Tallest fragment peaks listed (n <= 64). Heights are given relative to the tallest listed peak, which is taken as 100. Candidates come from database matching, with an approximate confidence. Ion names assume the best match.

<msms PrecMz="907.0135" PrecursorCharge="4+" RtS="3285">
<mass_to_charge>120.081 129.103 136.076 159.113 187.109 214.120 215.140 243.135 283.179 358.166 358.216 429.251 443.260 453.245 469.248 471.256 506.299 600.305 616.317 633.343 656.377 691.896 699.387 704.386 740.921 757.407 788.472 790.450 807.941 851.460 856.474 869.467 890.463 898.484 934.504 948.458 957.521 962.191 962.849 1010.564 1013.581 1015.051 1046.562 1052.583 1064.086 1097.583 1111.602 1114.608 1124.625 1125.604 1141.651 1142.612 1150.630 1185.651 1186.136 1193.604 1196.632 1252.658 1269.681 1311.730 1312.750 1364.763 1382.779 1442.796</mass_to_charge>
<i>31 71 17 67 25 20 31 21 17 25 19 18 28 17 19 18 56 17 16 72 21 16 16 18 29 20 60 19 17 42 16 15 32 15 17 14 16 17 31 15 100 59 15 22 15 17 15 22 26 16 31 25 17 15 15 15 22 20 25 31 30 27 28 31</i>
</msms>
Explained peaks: {"506.299": "y4", "788.472": "y7", "1013.581": "y9", "1141.651": "y10", "1311.730": "y12", "656.377": "y12 2+", "1382.779": "y13", "691.896": "y13 2+", "757.407": "y14 2+", "807.941": "y15 2+", "851.460": "y16 2+", "957.521": "y18 2+", "1064.086": "y20 2+", "1114.608": "y21 2+", "1185.651": "y23 2+", "187.109": "b2", "358.166": "b4", "471.256": "b5", "600.305": "b6", "898.484": "b9", "1142.612": "b11", "699.387": "b14 2+", "856.474": "b17 2+", "1186.136": "b24 2+", "129.103": "y1-H2O", "453.245": "b5-H2O", "1124.625": "b11-H2O", "1125.604": "b11-NH3", "740.921": "b15-H2O 2+", "790.450": "b16-H2O 2+", "159.113": "a2", "443.260": "a5", "214.120": "VN internal", "215.140": "IE-CO internal", "243.135": "IE internal", "283.179": "PGK internal", "358.216": "PFI internal", "429.251": "PFIA internal", "120.081": "Imm-F", "136.076": "Imm-Y"}
Shortlist:
1. SVNGIEVAKPFIAATVNVLSTMAGIQPQPGKPYVK | probable
PTMs: none; Molecular formula: C165H270N42O47S; Monoisotopic mass: 3623.9749 Da; Mass error: +13.8 ppm; Share of listed intensity explained: 66%; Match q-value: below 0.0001; Protein's organism: Nitratidesulfovibrio vulgaris; Precursor neutral mass: 3624.025 Da

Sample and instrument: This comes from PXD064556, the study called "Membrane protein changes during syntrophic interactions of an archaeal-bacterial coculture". The study's record names Nitratidesulfovibrio vulgaris str. Hildenborough and Methanococcus maripaludis S2. The proteins were cleaved with trypsin. Acquisition: HCD on Orbitrap Exploris 480.